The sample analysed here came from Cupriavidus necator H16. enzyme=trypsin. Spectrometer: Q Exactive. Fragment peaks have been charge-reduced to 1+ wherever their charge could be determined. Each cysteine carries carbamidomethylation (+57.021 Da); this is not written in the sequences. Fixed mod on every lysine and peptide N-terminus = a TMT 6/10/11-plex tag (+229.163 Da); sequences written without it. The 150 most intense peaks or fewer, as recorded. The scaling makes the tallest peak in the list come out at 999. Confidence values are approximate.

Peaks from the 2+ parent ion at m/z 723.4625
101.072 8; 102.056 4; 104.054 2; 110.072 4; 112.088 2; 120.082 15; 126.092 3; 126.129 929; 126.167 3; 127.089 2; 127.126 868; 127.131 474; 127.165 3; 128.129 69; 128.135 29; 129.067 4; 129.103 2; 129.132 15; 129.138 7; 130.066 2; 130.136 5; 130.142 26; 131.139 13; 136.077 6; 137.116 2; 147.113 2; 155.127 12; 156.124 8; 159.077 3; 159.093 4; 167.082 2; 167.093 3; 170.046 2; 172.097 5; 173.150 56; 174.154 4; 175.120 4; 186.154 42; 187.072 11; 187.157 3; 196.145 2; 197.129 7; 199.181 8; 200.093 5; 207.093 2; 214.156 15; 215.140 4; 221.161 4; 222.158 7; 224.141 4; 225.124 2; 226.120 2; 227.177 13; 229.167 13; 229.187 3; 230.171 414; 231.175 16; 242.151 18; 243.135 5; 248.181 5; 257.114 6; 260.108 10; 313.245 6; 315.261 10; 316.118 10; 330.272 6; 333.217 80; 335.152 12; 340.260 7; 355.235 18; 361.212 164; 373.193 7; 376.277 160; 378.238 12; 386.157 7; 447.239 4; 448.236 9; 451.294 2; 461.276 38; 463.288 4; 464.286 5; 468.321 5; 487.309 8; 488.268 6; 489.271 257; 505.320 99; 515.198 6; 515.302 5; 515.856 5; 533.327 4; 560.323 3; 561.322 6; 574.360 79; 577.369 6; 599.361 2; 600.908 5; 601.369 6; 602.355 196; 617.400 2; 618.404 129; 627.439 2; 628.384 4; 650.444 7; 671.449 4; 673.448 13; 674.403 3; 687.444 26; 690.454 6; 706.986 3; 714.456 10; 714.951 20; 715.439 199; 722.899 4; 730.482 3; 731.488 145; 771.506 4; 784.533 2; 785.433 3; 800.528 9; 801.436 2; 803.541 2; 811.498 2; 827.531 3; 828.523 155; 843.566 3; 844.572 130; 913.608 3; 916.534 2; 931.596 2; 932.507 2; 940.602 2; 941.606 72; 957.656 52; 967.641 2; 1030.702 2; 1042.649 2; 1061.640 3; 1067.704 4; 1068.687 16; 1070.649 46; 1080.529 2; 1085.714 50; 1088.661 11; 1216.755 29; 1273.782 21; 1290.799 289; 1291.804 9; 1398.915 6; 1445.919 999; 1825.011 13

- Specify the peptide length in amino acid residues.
  Number of residues: 8.

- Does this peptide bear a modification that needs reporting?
  None.

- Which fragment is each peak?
  376.277 -> y1+ +K, 505.320 -> y2+ +E, 618.404 -> y3+ +L, 731.488 -> y4+ +L, 844.572 -> y5+ +I, 957.656 -> y6+ +I, 1085.714 -> y7+ +Q, 361.212 -> b1+ +M, 489.271 -> b2+ +Q, 602.355 -> b3+ +I, 715.439 -> b4+ +I, 828.523 -> b5+ +L, 941.606 -> b6+ +L, 1070.649 -> b7+ +E, 487.309 -> y2-H2O+, 1067.704 -> y7-H2O+, 1068.687 -> y7-NH3+, 811.498 -> b5-NH3+, 333.217 -> a1+, 461.276 -> a2+, 574.360 -> a3+, 687.444 -> a4+, 800.528 -> a5+, 913.608 -> a6+, 1042.649 -> a7+, 714.456 -> prec-H2O++, 714.951 -> prec-NH3++, 1445.919 -> prec+, 199.181 -> int. II-CO, 214.156 -> int. QI-CO, 215.140 -> int. LE-CO, 225.124 -> int. LE-H2O, 227.177 -> int. II, 242.151 -> int. QI, 243.135 -> int. LE, 340.260 -> int. IIL, 355.235 -> int. QII, 468.321 -> int. QIIL, 101.072 -> imm(Q), 102.056 -> imm(E), 104.054 -> imm(M), 230.171 -> intact tag, 126.129 -> reporter, 127.126 -> reporter, 127.131 -> reporter, 128.129 -> reporter, 128.135 -> reporter, 129.132 -> reporter, 129.138 -> reporter, 130.136 -> reporter, 130.142 -> reporter, 131.139 -> reporter, 231.175 -> intact tag isotope

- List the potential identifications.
  MQIILLEK
Estimated probability: 0.99

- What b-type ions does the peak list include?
  b1, b2, b3, b4, b5, b6 and b7.

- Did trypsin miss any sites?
  Missed sites: 0.